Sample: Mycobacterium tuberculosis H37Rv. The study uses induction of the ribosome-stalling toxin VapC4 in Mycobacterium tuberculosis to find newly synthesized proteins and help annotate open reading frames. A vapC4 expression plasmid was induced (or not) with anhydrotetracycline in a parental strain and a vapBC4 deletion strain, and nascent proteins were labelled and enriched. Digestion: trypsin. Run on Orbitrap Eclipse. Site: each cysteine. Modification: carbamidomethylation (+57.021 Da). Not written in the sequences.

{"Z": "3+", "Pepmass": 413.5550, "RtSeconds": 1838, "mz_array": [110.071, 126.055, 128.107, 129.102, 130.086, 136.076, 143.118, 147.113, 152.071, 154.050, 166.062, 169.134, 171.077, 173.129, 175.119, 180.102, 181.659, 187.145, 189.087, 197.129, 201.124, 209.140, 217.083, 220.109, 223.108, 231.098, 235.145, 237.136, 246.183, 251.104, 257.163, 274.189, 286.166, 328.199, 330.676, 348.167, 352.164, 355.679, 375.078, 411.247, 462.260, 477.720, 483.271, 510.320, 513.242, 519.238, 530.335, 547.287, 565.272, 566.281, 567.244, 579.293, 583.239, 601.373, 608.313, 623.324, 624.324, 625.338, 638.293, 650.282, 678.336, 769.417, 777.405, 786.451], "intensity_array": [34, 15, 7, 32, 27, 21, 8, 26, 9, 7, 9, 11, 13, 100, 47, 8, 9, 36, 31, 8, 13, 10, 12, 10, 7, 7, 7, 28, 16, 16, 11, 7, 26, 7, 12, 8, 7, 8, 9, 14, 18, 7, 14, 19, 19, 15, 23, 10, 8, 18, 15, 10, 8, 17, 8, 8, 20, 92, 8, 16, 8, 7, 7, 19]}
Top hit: SEVHGQAGGGLVK
Posterior probability: 0.99
PTMs: none
Precursor mass error: +1.3 ppm
Explained intensity: 25%
Bond coverage: 7 of 12
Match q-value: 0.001
Protein: Nucleoid-associated protein Rv3716c (Rv3716c, P9WNR9)
Neutral mass: 1237.643 Da
Assignments: 147.11: y1; 246.18: y2; 530.34: y6; 601.37: y7; 786.45: y9; 462.26: y10(2+); 217.08: b2; 638.29: b6; 129.10: y1-H2O; 130.09: y1-NH3; 769.42: y9-NH3; 189.09: a2; 110.07: immonium H